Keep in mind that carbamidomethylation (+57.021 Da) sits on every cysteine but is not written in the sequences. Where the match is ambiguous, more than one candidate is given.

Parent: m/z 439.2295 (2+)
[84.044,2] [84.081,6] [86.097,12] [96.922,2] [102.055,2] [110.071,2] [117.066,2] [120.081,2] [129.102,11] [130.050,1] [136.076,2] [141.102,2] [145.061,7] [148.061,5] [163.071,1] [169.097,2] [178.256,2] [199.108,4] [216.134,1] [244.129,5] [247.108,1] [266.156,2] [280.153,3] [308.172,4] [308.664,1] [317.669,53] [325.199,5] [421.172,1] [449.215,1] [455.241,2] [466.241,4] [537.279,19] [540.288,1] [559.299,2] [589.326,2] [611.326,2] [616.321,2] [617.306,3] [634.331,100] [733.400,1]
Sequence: SGVPARFSG (confidence 99%)
Modified residues: none; Precursor mass error: -1.0 ppm; Termini: one end was not made by the enzyme
What each peak is: y(6) (634.331), y(6)++ (317.669), y(5) (537.279), b(2) (145.061), b(3) (244.129), int(PAR) (325.199), y(4) (466.241), y(6)-NH3 (617.306), int(PA-CO) (141.102), int(PARFS) (559.299), y(6)-H2O (616.321), imm(F) (120.081), a(2) (117.066), int(PA) (169.097), y(6)-H2O++ (308.664), y(4)-NH3 (449.215), a(3) (216.134), y(7) (733.400), y(2) (163.071)

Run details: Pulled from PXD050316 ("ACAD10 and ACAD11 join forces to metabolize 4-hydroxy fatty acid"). The sample was prepared from Homo sapiens. The sample: material: cell lysate affinity pull-down; extract: anti-HA pull-down. Enzyme used for proteolysis: Glu-C. Fragmentation by HCD; spectra measured on Orbitrap Fusion Lumos.